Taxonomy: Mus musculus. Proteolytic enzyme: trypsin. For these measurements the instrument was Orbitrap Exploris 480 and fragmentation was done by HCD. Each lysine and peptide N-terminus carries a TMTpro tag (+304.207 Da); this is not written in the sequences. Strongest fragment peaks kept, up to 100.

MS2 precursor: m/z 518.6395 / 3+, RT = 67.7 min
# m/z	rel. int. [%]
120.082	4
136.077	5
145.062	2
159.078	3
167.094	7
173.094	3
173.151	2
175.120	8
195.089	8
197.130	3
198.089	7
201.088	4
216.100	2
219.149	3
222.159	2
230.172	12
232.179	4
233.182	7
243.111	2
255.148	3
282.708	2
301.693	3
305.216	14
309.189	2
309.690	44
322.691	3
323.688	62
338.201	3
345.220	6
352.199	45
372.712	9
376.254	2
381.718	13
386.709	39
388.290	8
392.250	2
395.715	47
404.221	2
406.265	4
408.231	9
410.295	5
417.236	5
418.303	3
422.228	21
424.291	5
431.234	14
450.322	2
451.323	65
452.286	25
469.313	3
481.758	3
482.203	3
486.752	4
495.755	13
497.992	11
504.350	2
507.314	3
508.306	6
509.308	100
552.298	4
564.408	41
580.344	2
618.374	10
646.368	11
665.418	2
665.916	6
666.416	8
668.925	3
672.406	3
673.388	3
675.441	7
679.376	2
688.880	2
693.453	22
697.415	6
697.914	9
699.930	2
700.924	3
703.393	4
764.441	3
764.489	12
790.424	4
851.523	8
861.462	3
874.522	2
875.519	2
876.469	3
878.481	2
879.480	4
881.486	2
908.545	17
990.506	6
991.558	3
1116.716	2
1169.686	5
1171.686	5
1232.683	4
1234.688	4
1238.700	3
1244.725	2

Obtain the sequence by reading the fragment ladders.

The 3+ precursor ion, m/z 518.6395, has neutral mass 1552.897 Da.

y ladder as read from the C-terminus, with water plus a proton (19.018) as the base:
y1 451.323: +432.305 = K(+304.21)
y2 564.408: +113.085 = L/I
y3 693.453: +129.045 = E
y4 764.489: +71.036 = A
y5 851.523: +87.034 = S
y6 908.545: +57.022 = G
From the end of the y ladder to the whole peptide (MH+): 645.36 = a gap, left open

b series, reading in from the N-terminus, initial value a proton (1.007):
b1 452.286: +451.279 = F with the terminal +304.21
b2 509.308: +57.022 = G
b3 646.368: +137.060 = H
b4 703.393: +57.025 = G
b5 790.424: +87.031 = S
b6 861.462: +71.038 = A
b7 990.506: +129.044 = E
From the final b ion to the full peptide (MH+, water subtracted): 545.39 = perhaps K(+304.21) + L/I (order unknown)

Result: FGHGSAELK, 1552.886 Da (calculated). The ladders do not distinguish L from I.

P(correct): 99%
Annotated peaks: 120.082 = imm(F); 145.062 = internal GS; 159.078 = internal SA; 167.094 = internal GH-CO; 173.094 = internal AE-CO; 195.089 = internal GH; 198.089 = internal GSA-H2O; 201.088 = internal AE; 216.100 = internal GSA; 282.708 = y2 2+; 305.216 = whole tag; 323.688 = b3 2+; 352.199 = b4 2+; 386.709 = b5-H2O 2+; 395.715 = b5 2+; 422.228 = b6-H2O 2+; 424.291 = a1; 431.234 = b6 2+; 451.323 = y1; 452.286 = b1; 486.752 = b7-H2O 2+; 495.755 = b7 2+; 509.308 = b2; 552.298 = b8 2+; 564.408 = y2; 618.374 = a3; 646.368 = b3; 675.441 = y3-H2O; 693.453 = y3; 703.393 = b4; 764.489 = y4; 790.424 = b5; 851.523 = y5; 861.462 = b6; 908.545 = y6; 990.506 = b7